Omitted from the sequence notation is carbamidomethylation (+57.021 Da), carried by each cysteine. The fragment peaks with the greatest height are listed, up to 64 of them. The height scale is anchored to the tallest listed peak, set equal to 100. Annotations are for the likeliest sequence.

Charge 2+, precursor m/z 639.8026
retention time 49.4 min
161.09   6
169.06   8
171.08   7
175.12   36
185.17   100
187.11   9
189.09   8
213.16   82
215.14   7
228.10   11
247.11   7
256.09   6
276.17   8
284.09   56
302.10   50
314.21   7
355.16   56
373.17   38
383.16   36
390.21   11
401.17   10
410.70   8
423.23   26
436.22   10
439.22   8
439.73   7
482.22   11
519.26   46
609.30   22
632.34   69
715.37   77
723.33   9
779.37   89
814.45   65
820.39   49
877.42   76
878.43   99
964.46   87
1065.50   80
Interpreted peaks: y1+ 175.12, y2+ 276.17, y3+ 390.21, y4+ 519.26, y5+ 632.34, y6+ 779.37, y7+ 878.43, y7++ 439.73, b3+ 302.10, b4+ 401.17, y6-CH4SO+ 715.37, y7-CH4SO+ 814.45, b2-H2O+ 169.06, b3-H2O+ 284.09, b4-H2O+ 383.16, a4+ 373.17
Match: EGDVVM[+15.9949]LENTR
Confidence: almost certain
Modifications: oxidation on M6; Formula: C51H87N15O21S; Theoretical neutral mass: 1277.5922 Da; Share of listed intensity explained: 50%; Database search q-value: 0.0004; Protein: Phosphoglycerate kinase (PGK3, B8LCH6); Precursor neutral mass: 1277.591 Da; Residues the ladder does not order: E1-D3
Probable co-eluting peptide: VLTSGPNGEFTR (2+, m/z 639.33): b2+ 213.16, b3+ 314.21, y3+ 423.23, y5+ 609.30, y7+ 820.39, y8+ 877.42, y9+ 964.46, y10+ 1065.50

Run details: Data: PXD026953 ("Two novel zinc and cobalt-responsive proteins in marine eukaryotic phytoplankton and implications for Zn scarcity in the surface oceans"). Experimental condition: organism: Thalassiosira pseudonana; strain: CCMP1335; material: whole cells; treatment: cobalt added (no zinc); time: log phase; medium: EDTA-buffered trace metal seawater medium. The peptides come from proteins digested with trypsin. Run on Q Exactive.